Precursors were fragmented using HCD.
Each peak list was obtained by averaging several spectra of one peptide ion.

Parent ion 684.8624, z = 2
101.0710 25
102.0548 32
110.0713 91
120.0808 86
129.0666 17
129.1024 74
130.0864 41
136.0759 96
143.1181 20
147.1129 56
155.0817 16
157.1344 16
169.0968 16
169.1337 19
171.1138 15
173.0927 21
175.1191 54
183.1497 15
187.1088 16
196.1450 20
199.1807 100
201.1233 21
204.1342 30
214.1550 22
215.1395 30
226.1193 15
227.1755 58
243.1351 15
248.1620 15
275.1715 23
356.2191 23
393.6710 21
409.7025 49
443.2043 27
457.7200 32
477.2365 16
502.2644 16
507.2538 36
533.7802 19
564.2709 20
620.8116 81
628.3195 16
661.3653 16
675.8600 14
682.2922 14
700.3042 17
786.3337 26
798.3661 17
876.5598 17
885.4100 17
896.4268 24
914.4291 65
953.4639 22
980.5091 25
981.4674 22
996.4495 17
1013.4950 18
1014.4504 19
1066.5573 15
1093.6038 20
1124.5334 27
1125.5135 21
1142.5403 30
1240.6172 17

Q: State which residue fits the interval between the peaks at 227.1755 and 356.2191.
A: The gap comes to 129.0436. The residue that fits is glutamate (E), residue mass 129.0426.

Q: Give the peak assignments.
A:
AG-CO internal 101.0710
imm E 102.0548
AG internal 129.0666
y1-H2O 129.1024
y1-NH3 130.0864
imm Y 136.0759
y1 147.1129
y2-NH3 187.1088
a2 199.1807
y2 204.1342
IE-CO internal 215.1395
b2 227.1755
IE internal 243.1351
y3 275.1715
b3 356.2191
y8++ 457.7200
y9++ 507.2538
y11++ 628.3195
precursor-H2O++ 675.8600
y6-H2O 700.3042
y8-H2O 896.4268
y8 914.4291
a8 953.4639
b8 981.4674
y9 1013.4950
y10-H2O 1124.5334
y10-NH3 1125.5135
y10 1142.5403

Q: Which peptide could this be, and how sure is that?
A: LIEVPVEYIAGK with a potassium ion in place of a proton (+37.956 Da) (unlocalised) - 0.99

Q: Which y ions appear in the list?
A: y1, y2, y3, y8, y9, y10 and y11.